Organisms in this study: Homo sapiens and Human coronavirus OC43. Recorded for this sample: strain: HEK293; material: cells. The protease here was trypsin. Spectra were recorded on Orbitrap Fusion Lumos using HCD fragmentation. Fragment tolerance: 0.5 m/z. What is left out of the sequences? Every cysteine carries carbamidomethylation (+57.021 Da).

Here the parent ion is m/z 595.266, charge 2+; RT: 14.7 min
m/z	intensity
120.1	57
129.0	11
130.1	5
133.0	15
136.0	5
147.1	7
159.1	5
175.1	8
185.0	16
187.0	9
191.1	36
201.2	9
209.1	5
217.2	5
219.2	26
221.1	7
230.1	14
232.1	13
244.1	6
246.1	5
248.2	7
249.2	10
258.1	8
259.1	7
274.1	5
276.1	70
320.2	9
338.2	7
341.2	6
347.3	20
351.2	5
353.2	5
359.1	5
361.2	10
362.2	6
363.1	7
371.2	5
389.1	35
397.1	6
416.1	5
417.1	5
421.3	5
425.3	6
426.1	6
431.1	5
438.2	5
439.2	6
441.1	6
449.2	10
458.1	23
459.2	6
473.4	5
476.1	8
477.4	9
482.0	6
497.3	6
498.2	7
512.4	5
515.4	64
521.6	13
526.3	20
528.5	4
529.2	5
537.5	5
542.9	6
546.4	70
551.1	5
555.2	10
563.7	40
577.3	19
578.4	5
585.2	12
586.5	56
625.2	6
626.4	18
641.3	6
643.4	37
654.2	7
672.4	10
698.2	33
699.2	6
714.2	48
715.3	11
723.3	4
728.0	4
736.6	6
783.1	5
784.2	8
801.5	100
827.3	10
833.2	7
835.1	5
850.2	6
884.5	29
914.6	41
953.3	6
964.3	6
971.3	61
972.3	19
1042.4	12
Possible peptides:
- CDLSAQGPEGR (0.99)
PTMs: only the fixed ones; Chemical formula: C46H76N16O19S; Calculated mass: 1188.5193 Da; Backbone bonds with an ion: 7 of 10; Source protein: BAR/IMD domain-containing adapter protein 2 (BAIAP2, Q9UQB8); Residues: 529-539; Organism: Homo sapiens; Order not shown by the fragments: C1-D2, G7-E9
Peak labels: 133.0 = a1, 175.1 = y1, 232.1 = y2, 248.2 = a2, 276.1 = b2, 361.2 = y3 or a3, 371.2 = b3-H2O, 389.1 = b3, 497.3 = y5-H2O, 515.4 = y5, 529.2 = b5-H2O, 586.5 = precursor-H2O(2+), 643.4 = y6, 714.2 = y7, 801.5 = y8, 914.6 = y9